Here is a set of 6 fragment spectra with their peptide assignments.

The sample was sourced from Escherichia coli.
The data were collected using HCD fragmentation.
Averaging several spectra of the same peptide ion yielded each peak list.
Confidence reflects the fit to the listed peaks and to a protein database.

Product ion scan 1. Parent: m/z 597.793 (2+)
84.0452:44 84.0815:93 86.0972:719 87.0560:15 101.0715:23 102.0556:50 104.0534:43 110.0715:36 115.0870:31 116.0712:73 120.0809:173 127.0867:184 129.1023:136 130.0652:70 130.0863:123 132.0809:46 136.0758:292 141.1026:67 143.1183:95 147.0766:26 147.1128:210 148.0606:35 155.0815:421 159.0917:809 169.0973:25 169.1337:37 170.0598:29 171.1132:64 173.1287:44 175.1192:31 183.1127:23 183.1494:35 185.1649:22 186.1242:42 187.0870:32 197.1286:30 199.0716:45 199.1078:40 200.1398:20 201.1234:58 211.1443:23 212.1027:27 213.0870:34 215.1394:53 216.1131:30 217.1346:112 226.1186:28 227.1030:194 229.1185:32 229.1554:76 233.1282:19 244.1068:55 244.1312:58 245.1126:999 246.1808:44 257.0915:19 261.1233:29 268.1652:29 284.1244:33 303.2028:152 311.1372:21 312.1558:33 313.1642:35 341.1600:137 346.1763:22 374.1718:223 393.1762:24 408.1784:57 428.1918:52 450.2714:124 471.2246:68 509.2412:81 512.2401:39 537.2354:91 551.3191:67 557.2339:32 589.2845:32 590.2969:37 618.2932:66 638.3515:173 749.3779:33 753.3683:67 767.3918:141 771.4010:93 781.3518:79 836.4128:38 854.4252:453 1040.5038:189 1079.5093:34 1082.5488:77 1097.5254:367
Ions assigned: 147.1128 [y1+], 246.1808 [y2+], 303.2028 [y3+], 450.2714 [y4+], 551.3191 [y5+], 638.3515 [y6+], 767.3918 [y7+], 854.4252 [y8+], 1040.5038 [y9+], 1097.5254 [y10+], 155.0815 [b2+], 341.1600 [b3+], 428.1918 [b4+], 557.2339 [b5+], 129.1023 [y1-H2O+], 130.0863 [y1-NH3+], 229.1554 [y2-NH3+], 749.3779 [y7-H2O+], 836.4128 [y8-H2O+], 512.2401 [y9-NH3++], 1079.5093 [y10-H2O+], 127.0867 [a2+], 313.1642 [a3+], 589.2845 [p-NH3++], 216.1131 [internal GW-CO], 244.1068 [internal GW], 393.1762 [internal STFG], 84.0452 [imm E-H2O], 84.0815 [imm K-NH3], 102.0556 [imm E], 120.0809 [imm F], 159.0917 [imm W]
Candidates, best first:
1. PGWSESTFGVK [very strong]
Modifications: none
Formula: C55H79N13O17
Monoisotopic mass: 1193.5717 Da
Intensity explained: 49%

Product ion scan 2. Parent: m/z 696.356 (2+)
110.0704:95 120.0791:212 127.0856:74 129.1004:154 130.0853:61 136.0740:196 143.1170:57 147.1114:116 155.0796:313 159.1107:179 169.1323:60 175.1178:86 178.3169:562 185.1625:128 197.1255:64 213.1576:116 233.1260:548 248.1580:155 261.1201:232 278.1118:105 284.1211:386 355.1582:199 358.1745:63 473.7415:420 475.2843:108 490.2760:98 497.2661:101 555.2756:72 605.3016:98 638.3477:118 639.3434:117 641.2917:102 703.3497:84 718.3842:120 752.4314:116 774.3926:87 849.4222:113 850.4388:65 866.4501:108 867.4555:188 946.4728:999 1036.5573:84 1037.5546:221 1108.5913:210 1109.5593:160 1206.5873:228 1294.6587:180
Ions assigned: 147.1114 [y1+], 248.1580 [y2+], 639.3434 [y5+], 752.4314 [y6+], 867.4555 [y7+], 1037.5546 [y9+], 1108.5913 [y10+], 1294.6587 [y12+], 155.0796 [b2+], 284.1211 [b3+], 355.1582 [b4+], 129.1004 [y1-H2O+], 130.0853 [y1-NH3+], 849.4222 [y7-H2O+], 850.4388 [y7-NH3+], 127.0856 [a2+], 136.0740 [imm Y]
Candidates, best first:
1. PGEAGIDIYN[Deamidated]LTK [very strong]
Modifications: deamidation on N10
Formula: C62H98N14O22
Monoisotopic mass: 1390.6980 Da
Intensity explained: 34%

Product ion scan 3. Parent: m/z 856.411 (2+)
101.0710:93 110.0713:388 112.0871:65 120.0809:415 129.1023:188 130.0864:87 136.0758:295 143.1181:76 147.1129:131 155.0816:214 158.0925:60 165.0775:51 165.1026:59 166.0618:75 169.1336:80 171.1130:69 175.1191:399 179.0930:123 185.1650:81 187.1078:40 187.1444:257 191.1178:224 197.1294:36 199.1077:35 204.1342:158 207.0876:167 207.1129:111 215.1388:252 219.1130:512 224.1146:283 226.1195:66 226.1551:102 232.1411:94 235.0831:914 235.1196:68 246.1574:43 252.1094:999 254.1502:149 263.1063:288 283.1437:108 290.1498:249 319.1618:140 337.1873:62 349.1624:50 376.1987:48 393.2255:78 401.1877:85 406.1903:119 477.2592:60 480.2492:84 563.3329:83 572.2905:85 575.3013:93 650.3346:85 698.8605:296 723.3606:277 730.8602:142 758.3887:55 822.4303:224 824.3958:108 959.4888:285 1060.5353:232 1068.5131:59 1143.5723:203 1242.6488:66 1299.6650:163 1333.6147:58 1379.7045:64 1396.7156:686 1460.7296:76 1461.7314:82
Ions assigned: 175.1191 [y1+], 246.1574 [y2+], 393.2255 [y3+], 563.3329 [y5+], 723.3606 [y6+], 822.4303 [y7+], 959.4888 [y8+], 480.2492 [y8++], 1060.5353 [y9+], 1460.7296 [y13+], 730.8602 [y13++], 252.1094 [b2+], 349.1624 [b3+], 158.0925 [y1-NH3+], 376.1987 [y3-NH3+], 1143.5723 [y10-CH4SO+], 1242.6488 [y11-CH4SO+], 1299.6650 [y12-CH4SO+], 1396.7156 [y13-CH4SO+], 698.8605 [y13-CH4SO++], 235.0831 [b2-NH3+], 224.1146 [a2+], 143.1181 [internal GL-CO], 155.0816 [internal PG], 171.1130 [internal GL], 191.1178 [internal FA-CO], 219.1130 [internal FA], 235.1196 [internal HP], 254.1502 [internal PGV], 401.1877 [internal PGVM[Oxidation]], 110.0713 [imm H], 112.0871 [imm R-NH3], 120.0809 [imm F], 1461.7314 [y13+ isotope]
Candidates, best first:
1. NHPGVM[Oxidation]THVC[Carbamidomethyl]GLFAR [very strong]
Modifications: oxidation on M6 and carbamidomethylation on C10
Formula: C73H114N24O20S2
Monoisotopic mass: 1710.8083 Da
Intensity explained: 66%

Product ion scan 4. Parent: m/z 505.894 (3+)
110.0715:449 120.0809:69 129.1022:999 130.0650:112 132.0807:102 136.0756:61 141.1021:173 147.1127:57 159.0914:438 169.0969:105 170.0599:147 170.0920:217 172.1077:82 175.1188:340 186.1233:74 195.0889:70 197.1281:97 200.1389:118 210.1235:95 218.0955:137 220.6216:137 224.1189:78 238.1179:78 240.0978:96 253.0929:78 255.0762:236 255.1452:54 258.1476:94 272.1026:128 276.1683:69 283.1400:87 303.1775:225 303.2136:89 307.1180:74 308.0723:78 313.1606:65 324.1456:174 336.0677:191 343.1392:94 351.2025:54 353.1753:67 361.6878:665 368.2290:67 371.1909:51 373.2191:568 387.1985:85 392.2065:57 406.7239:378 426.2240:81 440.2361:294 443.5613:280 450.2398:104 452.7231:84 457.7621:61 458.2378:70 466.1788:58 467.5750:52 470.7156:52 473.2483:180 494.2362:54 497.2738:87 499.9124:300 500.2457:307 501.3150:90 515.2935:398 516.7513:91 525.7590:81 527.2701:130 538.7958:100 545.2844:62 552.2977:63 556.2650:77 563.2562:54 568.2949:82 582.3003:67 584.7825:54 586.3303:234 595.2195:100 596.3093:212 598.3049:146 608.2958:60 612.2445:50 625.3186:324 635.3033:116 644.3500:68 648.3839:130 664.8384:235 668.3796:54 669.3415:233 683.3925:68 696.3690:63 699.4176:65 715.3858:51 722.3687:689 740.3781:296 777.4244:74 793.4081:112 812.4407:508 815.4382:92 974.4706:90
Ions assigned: 147.1127 [y1+], 303.2136 [y2+], 515.2935 [y4+], 258.1476 [y4++], 586.3303 [y5+], 699.4176 [y6+], 974.4706 [y8+], 556.2650 [y9++], 584.7825 [y10++], 635.3033 [y11++], 129.1022 [y1-H2O+], 110.0715 [imm H]
Candidates, best first:
1. N[Deamidated]MTGHC[Carbamidomethyl]DIAPDRK [strong]
Modifications: deamidation on N1 and carbamidomethylation on C6
Formula: C60H98N20O22S2
Monoisotopic mass: 1514.6606 Da
Intensity explained: 18%

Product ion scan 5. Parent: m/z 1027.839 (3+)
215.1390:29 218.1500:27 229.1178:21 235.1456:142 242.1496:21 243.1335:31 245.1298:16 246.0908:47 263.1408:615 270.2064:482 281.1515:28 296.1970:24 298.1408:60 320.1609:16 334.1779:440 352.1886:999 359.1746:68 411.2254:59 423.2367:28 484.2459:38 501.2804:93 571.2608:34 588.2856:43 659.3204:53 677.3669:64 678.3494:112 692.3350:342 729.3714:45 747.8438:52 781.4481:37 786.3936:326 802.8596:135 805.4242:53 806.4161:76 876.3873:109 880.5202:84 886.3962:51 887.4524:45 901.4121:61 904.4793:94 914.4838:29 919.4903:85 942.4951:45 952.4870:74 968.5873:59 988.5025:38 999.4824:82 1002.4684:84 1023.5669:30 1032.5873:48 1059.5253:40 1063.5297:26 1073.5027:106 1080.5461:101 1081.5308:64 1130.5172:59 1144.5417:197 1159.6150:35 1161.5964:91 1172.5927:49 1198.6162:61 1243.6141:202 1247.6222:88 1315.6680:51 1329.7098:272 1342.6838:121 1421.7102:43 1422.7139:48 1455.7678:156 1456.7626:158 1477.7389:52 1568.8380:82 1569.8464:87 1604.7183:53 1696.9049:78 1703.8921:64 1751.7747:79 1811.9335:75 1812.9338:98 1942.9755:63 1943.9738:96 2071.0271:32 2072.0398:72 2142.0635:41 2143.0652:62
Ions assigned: 423.2367 [y3+], 298.1408 [y5++], 692.3350 [y6+], 805.4242 [y7+], 952.4870 [y8+], 1080.5461 [y9+], 1421.7102 [y12+], 1059.5253 [b11+], 1172.5927 [b12+], 1063.5297 [y9-NH3+], 1130.5172 [b21-NH3++], 1422.7139 [y12+ isotope]
Candidates, best first:
1. MVGN[Deamidated]SKADAALLDEMINNIQFIPGDFTR [strong]
Modifications: deamidation on N4
Formula: C134H213N35O44S2
Monoisotopic mass: 3080.4947 Da
Intensity explained: 11%

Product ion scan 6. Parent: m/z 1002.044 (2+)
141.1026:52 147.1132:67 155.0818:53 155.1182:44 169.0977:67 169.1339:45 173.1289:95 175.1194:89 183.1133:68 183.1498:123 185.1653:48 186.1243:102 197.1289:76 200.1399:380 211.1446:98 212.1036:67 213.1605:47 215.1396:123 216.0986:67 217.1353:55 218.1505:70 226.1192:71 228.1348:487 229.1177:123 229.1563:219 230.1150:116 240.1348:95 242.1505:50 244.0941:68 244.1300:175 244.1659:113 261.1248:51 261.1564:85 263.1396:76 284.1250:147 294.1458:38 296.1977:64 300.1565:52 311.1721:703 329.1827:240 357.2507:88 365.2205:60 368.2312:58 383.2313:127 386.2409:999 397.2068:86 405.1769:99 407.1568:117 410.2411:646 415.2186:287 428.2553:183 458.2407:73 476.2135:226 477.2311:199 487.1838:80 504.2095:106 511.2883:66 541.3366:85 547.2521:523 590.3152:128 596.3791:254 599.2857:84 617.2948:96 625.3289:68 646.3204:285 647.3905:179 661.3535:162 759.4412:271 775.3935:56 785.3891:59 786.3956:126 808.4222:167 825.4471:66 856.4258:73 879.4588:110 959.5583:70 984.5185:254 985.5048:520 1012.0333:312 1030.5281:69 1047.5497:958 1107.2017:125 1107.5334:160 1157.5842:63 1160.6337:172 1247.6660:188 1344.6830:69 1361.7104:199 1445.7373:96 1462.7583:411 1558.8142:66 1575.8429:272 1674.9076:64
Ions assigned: 147.1132 [y1+], 261.1564 [y2+], 477.2311 [y4+], 590.3152 [y5+], 661.3535 [y6+], 808.4222 [y7+], 879.4588 [y8+], 1047.5497 [y10+], 1160.6337 [y11+], 1247.6660 [y12+], 1361.7104 [y13+], 1462.7583 [y14+], 1575.8429 [y15+], 1674.9076 [y16+], 228.1348 [b2+], 329.1827 [b3+], 428.2553 [b4+], 541.3366 [b5+], 244.1300 [y2-NH3+], 1030.5281 [y10-NH3+], 1344.6830 [y13-NH3+], 1445.7373 [y14-NH3+], 1558.8142 [y15-NH3+], 311.1721 [b3-H2O+], 410.2411 [b4-H2O+], 825.4471 [b8-H2O+], 200.1399 [a2+], 141.1026 [internal PA-CO], 169.0977 [internal PA], 183.1498 [internal LP-CO], 185.1653 [internal VI-CO], 197.1289 [internal IT-H2O], 211.1446 [internal LP], 213.1605 [internal VI], 215.1396 [internal IT], 216.0986 [internal TN], 240.1348 [internal PAA], 244.0941 [internal EN], 458.2407 [internal PAAFA]
Candidates, best first:
1. NITVITNSLPAAFALSENK [very strong]
Modifications: none
Formula: C89H147N23O29
Monoisotopic mass: 2002.0735 Da
Intensity explained: 49%